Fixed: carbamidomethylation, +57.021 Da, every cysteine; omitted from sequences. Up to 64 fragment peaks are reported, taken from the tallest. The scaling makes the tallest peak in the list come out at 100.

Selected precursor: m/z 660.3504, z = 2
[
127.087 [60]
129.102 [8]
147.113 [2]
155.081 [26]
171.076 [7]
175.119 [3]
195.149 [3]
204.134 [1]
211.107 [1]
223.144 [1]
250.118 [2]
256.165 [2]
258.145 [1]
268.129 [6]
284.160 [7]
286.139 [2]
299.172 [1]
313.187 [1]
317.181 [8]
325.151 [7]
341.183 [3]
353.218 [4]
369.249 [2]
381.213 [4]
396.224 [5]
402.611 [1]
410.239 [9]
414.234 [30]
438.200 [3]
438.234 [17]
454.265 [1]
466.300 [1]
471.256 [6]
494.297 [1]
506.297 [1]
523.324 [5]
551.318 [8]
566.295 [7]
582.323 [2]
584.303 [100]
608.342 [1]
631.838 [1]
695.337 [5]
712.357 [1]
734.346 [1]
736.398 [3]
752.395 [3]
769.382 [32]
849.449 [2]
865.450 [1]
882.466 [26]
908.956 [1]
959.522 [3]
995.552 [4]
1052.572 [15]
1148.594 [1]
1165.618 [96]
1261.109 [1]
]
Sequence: GPP[Oxidation]GLIGQP[Oxidation]GPP[Oxidation]GK
Reliability: 0.90
Runners-up: n/a
Modifications: oxidation on P3, oxidation on P9 and oxidation on P12; Monoisotopic mass: 1318.6881 Da; Error: -1.4 ppm; Matched intensity: 92%; Protein: Putative collagen alpha-1(V) chain (A0A3Q0KS63); Observed mass: 1318.686 Da
Peak labels:
127.087 → a2
129.102 → y1-H2O
147.113 → y1
155.081 → b2
171.076 → int(P[Oxidation]G)
204.134 → y2
211.107 → int(PP[Oxidation])
250.118 → b3-H2O
268.129 → b3
284.160 → int(P[Oxidation]GL)
299.172 → y3-H2O
317.181 → y3
325.151 → b4
381.213 → int(PP[Oxidation]GL)
396.224 → y4-H2O
410.239 → a5
414.234 → y4
438.200 → int(P[Oxidation]GPP[Oxidation]G)
438.234 → b5
454.265 → int(P[Oxidation]GLIG)
471.256 → y5
494.297 → int(PP[Oxidation]GLI)
523.324 → a6
551.318 → b6
582.323 → int(P[Oxidation]GLIGQ)
584.303 → y6
608.342 → b7
631.838 → y13++
695.337 → y7-NH3
712.357 → y7
736.398 → b8
769.382 → y8
849.449 → b9
882.466 → y9
995.552 → y10
1052.572 → y11
1148.594 → y12-NH3
1165.618 → y12

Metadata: Material from Schistosoma mansoni was analysed. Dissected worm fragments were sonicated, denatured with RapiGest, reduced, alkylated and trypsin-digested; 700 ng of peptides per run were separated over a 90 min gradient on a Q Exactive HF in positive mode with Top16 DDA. Protease: trypsin. The instrument was Q Exactive HF.